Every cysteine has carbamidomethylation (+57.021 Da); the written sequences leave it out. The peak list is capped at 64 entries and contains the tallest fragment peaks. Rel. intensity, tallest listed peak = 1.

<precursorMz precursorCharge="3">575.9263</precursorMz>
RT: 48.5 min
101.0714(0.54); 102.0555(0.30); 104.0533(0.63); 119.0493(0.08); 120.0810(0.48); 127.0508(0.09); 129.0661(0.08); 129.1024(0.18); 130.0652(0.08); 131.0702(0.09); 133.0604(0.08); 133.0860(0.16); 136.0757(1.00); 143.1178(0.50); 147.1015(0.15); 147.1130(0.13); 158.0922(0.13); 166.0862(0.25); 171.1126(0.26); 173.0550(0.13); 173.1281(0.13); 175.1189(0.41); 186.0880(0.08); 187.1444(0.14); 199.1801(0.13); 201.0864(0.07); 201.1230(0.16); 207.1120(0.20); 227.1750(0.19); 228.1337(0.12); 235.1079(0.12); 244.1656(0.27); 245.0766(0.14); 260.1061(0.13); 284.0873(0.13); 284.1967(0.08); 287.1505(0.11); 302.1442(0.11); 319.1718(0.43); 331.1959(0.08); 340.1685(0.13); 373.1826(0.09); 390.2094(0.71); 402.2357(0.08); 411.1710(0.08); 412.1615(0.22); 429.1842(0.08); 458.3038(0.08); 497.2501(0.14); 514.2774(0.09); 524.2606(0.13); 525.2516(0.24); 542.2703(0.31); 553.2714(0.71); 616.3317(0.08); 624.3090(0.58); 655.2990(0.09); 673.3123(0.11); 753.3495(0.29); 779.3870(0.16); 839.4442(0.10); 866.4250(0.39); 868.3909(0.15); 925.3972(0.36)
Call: QWGGLMQGDEAYAGSR - 0.99
Modified residues: none
Formula: C73H108N22O25S
Mass error: -0.3 ppm
Share of listed intensity explained: 66%
Bonds covered: 10 of 15
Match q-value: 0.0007
Neutral mass: 1724.757 Da
Assignments: 136.0757 [Imm-Y]; 390.2094 [y4]; 553.2714 [y5]; 104.0533 [Imm-M]; 624.3090 [y6]; 101.0714 [a1]; 143.1178 [internal GL-CO]; 319.1718 [y3]; 175.1189 [y1]; 925.3972 [y9]; 542.2703 [b5]; 102.0555 [Imm-E]; 753.3495 [y7]; 171.1126 [internal GL]; 412.1615 [b4-NH3]; 207.1120 [internal AY-CO]; 245.0766 [internal DE]; 524.2606 [b5-H2O]; 158.0922 [y1-NH3]; 173.0550 [internal GD]; 260.1061 [internal MQ]; 228.1337 [internal GGL]; 235.1079 [internal AY]; 302.1442 [y3-NH3]; 287.1505 [a2]; 673.3123 [b6]; 655.2990 [b6-H2O]; 373.1826 [y4-NH3]; 514.2774 [a5]; 129.0661 [internal AG]; 186.0880 [internal QG]; 429.1842 [b4]; 201.0864 [internal EA]

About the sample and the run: Protease for the digest: trypsin. Instrument: Q Exactive HF (fragmentation by HCD).